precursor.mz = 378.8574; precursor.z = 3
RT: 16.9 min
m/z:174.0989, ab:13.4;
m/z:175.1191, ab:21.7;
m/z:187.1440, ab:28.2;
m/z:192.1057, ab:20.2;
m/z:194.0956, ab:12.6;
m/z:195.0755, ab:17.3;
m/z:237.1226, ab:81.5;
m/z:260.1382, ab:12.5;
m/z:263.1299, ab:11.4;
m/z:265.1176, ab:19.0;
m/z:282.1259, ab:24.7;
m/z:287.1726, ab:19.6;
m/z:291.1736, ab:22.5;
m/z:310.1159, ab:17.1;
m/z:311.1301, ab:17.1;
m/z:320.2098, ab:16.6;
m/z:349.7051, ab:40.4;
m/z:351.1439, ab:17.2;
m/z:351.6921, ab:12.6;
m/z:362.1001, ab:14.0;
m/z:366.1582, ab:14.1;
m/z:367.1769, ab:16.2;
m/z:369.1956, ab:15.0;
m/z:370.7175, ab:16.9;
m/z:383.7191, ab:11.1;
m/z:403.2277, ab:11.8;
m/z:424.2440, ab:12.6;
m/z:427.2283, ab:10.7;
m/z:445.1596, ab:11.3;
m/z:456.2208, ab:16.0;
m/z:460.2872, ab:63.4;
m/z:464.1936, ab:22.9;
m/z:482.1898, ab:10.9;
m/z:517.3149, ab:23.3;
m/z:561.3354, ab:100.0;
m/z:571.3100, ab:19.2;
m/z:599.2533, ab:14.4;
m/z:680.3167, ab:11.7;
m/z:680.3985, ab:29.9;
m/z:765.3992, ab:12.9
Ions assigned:
| m/z | ion |
|---|---|
| 175.1191 | y1 |
| 237.1226 | a2 |
| 265.1176 | b2 |
| 310.1159 | int(DGH) |
| 460.2872 | y4 |
| 561.3354 | y5 |
Call: TYDGHTALTR
P(correct): 0.99
Close rivals: none found
Modifications: none
Precursor error: +3.4 ppm
Intensity explained: 34%
Backbone bonds with an ion: 4 of 9
Measured neutral mass: 1133.550 Da
Stretches of unproven order: T1-Y2, D3-H5, A7-T9

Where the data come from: Digestion was done with trypsin. Source instrument: impact II.